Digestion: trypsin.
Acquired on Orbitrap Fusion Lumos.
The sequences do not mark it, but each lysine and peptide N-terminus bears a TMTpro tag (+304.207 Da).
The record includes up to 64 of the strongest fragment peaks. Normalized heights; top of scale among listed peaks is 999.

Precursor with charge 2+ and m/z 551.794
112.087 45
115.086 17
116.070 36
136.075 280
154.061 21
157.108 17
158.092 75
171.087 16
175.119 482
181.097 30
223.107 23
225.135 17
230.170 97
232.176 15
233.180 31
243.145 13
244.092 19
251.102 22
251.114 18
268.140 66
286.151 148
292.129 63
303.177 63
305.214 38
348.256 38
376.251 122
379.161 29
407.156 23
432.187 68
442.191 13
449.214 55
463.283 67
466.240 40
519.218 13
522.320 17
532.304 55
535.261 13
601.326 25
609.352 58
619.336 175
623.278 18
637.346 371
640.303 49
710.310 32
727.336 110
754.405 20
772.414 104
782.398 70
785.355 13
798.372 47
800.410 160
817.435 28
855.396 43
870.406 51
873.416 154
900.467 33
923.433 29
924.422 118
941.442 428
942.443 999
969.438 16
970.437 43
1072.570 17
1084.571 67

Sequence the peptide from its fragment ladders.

From precursor m/z 551.794 and charge 2+, the neutral mass comes to 1101.573 Da.

y ladder (C-terminus first), start = water + proton (19.018):
y1 175.119: +156.101 = R
y2 303.177: +128.058 = Q
y3 466.240: +163.063 = Y
y5 640.303: +174.063 = a gap, perhaps A + C, or S + S
y6 727.336: +87.033 = S
Step from the last y ion to MH+: 375.24 = A with the terminal +304.21

Take a proton (1.007) as the start and read the b series from the N-terminus:
b1 376.251: +375.244 = A with the terminal +304.21
b2 463.283: +87.032 = S
b4 637.346: +174.063 = a gap, perhaps A + C, or S + S
b5 800.410: +163.064 = Y
From the final b ion to the full peptide (MH+, water subtracted): 284.16 = a gap, perhaps Q + R

That gives AS[174.063 Da]YQR; these steps do not settle the rest.

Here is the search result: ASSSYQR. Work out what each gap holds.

The gap of 174.063 is SS, calculated 174.064.
The peptide's calculated mass is 1101.574 Da.

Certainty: very high
Matched peaks:
* 112.087 = immonium R-NH3
* 136.075 = immonium Y
* 157.108 = y1-H2O
* 158.092 = y1-NH3
* 175.119 = y1
* 223.107 = internal SY-CO
* 251.102 = internal SY
* 286.151 = y2-NH3
* 292.129 = internal YQ
* 303.177 = y2
* 305.214 = intact tag
* 348.256 = a1
* 376.251 = b1
* 379.161 = internal SYQ
* 449.214 = y3-NH3
* 463.283 = b2
* 466.240 = y3
* 522.320 = a3
* 532.304 = b3-H2O
* 535.261 = y4-H2O
* 609.352 = a4
* 619.336 = b4-H2O
* 623.278 = y5-NH3
* 637.346 = b4
* 640.303 = y5
* 710.310 = y6-NH3
* 727.336 = y6
* 772.414 = a5
* 782.398 = b5-H2O
* 800.410 = b5